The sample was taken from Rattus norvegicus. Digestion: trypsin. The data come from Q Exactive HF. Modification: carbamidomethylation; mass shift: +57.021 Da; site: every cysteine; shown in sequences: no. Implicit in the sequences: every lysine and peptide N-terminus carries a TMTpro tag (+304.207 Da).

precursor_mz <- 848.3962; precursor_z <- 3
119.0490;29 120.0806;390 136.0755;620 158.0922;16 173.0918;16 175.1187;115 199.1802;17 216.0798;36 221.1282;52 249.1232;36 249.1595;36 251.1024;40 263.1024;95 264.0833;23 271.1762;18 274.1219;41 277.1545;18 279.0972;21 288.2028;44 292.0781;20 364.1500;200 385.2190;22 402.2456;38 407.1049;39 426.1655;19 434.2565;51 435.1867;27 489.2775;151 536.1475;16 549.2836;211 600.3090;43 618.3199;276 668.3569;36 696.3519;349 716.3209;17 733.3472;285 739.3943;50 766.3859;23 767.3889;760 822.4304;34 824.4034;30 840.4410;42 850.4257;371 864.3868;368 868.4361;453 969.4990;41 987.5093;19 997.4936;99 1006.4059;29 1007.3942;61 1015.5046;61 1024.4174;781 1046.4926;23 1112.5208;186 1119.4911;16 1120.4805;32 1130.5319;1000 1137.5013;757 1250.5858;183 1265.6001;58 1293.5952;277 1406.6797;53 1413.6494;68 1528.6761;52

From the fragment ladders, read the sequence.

The precursor is at m/z 848.3962, its charge is 3+, and its neutral mass is 2542.167 Da.

y fragments, read from the C-terminus, starting with one water and one proton (19.018):
y1 175.1187: +156.1009 = R
y2 288.2028: +113.0841 = L/I
y3 402.2456: +114.0428 = N
y4 489.2775: +87.0319 = S
y5 618.3199: +129.0424 = E
y6 733.3472: +115.0273 = D
y7 864.3868: +131.0396 = M
y8 1024.4174: +160.0306 = C(+57.02)
y9 1137.5013: +113.0839 = L/I
y10 1250.5858: +113.0845 = L/I
y11 1413.6494: +163.0636 = Y
y12 1528.6761: +115.0267 = D
Going from the last y ion to the whole peptide (MH+): 1014.50 = unidentified residues

Reading the b ions from the N-terminus, with a proton (1.007) as the start:
b1 434.2565: +433.2492 = E with the terminal +304.21
b2 549.2836: +115.0271 = D
b3 696.3519: +147.0683 = F
b4 767.3889: +71.0370 = A
b5 868.4361: +101.0472 = T
b6 1015.5046: +147.0685 = F
b7 1130.5319: +115.0273 = D
b8 1293.5952: +163.0633 = Y
b9 1406.6797: +113.0845 = L/I

EDFATFDYILCMDESNLR matches; calculated mass 2542.168 Da. The mass differences alone cannot distinguish L from I.

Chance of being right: 99%
What each peak is: 120.0806 imm(F) | 136.0755 imm(Y) | 158.0922 y1-17 | 173.0918 AT internal | 175.1187 y1 | 221.1282 TF-28 internal | 249.1232 TF internal | 249.1595 YI-28 internal | 251.1024 DY-28 internal | 263.1024 DF internal | 264.0833 CM-28 internal | 271.1762 y2-17 | 274.1219 LC internal | 277.1545 YI internal | 279.0972 DY internal | 288.2028 y2 | 292.0781 CM internal | 364.1500 TFD internal | 385.2190 y3-17 | 402.2456 y3 | 407.1049 CMD internal | 426.1655 FDY internal | 434.2565 b1 | 435.1867 DFAT internal | 489.2775 y4 | 536.1475 CMDE internal | 549.2836 b2 | 600.3090 y5-18 | 618.3199 y5 | 668.3569 a3 | 696.3519 b3 | 716.3209 y6-17 | 733.3472 y6 | 739.3943 a4 | 767.3889 b4 | 840.4410 a5 | 850.4257 b5-18 | 864.3868 y7 | 868.4361 b5 | 987.5093 a6 | 997.4936 b6-18 | 1006.4059 y8-18 | 1007.3942 y8-17 | 1015.5046 b6 | 1024.4174 y8 | 1112.5208 b7-18 | 1119.4911 y9-18 | 1120.4805 y9-17 | 1130.5319 b7 | 1137.5013 y9 | 1250.5858 y10 | 1265.6001 a8 | 1293.5952 b8 | 1406.6797 b9 | 1413.6494 y11 | 1528.6761 y12